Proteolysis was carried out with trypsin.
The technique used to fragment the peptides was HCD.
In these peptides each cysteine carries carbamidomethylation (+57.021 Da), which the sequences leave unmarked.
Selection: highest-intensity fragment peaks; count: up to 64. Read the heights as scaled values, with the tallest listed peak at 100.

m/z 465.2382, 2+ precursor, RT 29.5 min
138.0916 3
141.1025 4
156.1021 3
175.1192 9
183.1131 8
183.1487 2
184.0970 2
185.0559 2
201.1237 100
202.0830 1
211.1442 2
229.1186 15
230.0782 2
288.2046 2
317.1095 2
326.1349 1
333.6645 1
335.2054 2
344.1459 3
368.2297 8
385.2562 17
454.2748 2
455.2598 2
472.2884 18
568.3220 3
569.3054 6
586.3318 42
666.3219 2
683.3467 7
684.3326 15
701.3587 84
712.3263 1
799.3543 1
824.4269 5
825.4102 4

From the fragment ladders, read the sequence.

Precursor at m/z 465.2382 and 2+, hence neutral mass 928.462 Da.

y series, read from the C-terminus, beginning at water plus a proton (19.018):
y1 175.1192: +156.1014 = R
y2 288.2046: +113.0854 = L/I
y3 385.2562: +97.0516 = P
y4 472.2884: +87.0322 = S
y5 586.3318: +114.0434 = N
y6 701.3587: +115.0269 = D
MH+ - last y ion: 228.11 = a mass that would fit D + L/I, or E + V, or M + P

b series | from N-terminus | start H+ (1.007):
b2 229.1186: +228.1113 = a mass that would fit D + L/I, or E + V, or M + P
b3 344.1459: +115.0273 = D

Partial sequence: [gap 228.1113]DNSPLR. Mass does not tell L from I, so L stands for either.

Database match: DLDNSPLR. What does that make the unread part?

DL weighs 228.111, for the gap of 228.1113.
Total: 928.461 Da calculated, 928.462 Da from the precursor.

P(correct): 0.99
Interpreted peaks:
* 175.1192 = y(1)
* 288.2046 = y(2)
* 385.2562 = y(3)
* 472.2884 = y(4)
* 586.3318 = y(5)
* 701.3587 = y(6)
* 229.1186 = b(2)
* 344.1459 = b(3)
* 368.2297 = y(3)-NH3
* 454.2748 = y(4)-H2O
* 455.2598 = y(4)-NH3
* 568.3220 = y(5)-H2O
* 569.3054 = y(5)-NH3
* 683.3467 = y(6)-H2O
* 684.3326 = y(6)-NH3
* 326.1349 = b(3)-H2O
* 201.1237 = a(2)
* 183.1487 = PL-CO internal
* 202.0830 = NS internal
* 211.1442 = PL internal
* 230.0782 = DN internal
* 317.1095 = DNS internal